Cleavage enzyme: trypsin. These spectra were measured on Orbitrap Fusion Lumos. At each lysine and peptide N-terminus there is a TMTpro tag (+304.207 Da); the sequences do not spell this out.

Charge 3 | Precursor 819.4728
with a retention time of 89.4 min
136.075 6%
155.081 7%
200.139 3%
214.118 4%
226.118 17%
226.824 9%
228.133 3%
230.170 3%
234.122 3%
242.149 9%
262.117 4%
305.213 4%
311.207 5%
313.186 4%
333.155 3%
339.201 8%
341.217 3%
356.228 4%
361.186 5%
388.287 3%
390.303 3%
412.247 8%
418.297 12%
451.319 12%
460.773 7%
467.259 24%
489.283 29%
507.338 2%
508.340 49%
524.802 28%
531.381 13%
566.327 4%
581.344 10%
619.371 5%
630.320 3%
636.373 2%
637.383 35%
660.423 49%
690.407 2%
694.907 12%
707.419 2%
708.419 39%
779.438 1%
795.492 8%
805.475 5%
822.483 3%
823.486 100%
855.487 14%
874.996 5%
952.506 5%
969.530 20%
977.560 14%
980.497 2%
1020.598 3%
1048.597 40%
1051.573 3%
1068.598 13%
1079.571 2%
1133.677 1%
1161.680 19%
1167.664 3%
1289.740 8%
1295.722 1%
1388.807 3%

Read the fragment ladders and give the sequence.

Neutral mass 2455.397 Da (precursor m/z 819.4728, 3+).

y ladder (C-terminus first), start = water + proton (19.018):
y1 451.319: +432.301 = K(+304.21)
y2 508.340: +57.021 = G
y3 637.383: +129.043 = E
y4 708.419: +71.036 = A
y5 855.487: +147.068 = F
y6 969.530: +114.043 = N
y7 1068.598: +99.068 = V
y8 1167.664: +99.066 = V
y9 1295.722: +128.058 = Q
MH+ exceeds the last y ion by 1160.68, corresponding to a gap that this step does not resolve

b series from the N-terminal end, starting value H+ (1.007):
b1 418.297: +417.290 = L/I with the terminal +304.21
b2 531.381: +113.084 = L/I
b3 660.423: +129.042 = E
b4 823.486: +163.063 = Y
b6 977.560: +154.074 = a gap that fits G + P (order open)
b7 1048.597: +71.037 = A
b8 1161.680: +113.083 = L/I
b9 1289.740: +128.060 = Q
b10 1388.807: +99.067 = V

Reading, N- to C-terminus: LLEY[154.074]ALQVVNFAEGK (unresolved stretches are given as masses). I and L are not distinguished.

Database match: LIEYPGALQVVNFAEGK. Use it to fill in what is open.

154.074: PG, 154.074 by calculation
Whole peptide: calculated 2455.397 Da, measured 2455.397.

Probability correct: 99%
Assigned peaks: 451.319 is y1, 508.340 is y2, 637.383 is y3, 708.419 is y4, 855.487 is y5, 969.530 is y6, 1068.598 is y7, 1167.664 is y8, 1295.722 is y9, 418.297 is b1, 531.381 is b2, 660.423 is b3, 823.486 is b4, 977.560 is b6, 1048.597 is b7, 1161.680 is b8, 1289.740 is b9, 1388.807 is b10, 619.371 is y3-H2O, 690.407 is y4-H2O, 952.506 is y6-NH3, 1051.573 is y7-NH3, 805.475 is b4-H2O, 390.303 is a1, 795.492 is a4, 1020.598 is a7, 155.081 is internal-PG, 200.139 is internal-QV-CO, 214.118 is internal-VN, 226.118 is internal-PGA, 228.133 is internal-QV, 234.122 is internal-NF-CO, 242.149 is internal-LQ, 262.117 is internal-NF, 313.186 is internal-ALQ, 333.155 is internal-NFA, 339.201 is internal-PGAL, 341.217 is internal-LQV, 361.186 is internal-VNF, 467.259 is internal-PGALQ, 566.327 is internal-PGALQV, 136.075 is immonium Y, 305.213 is tag ion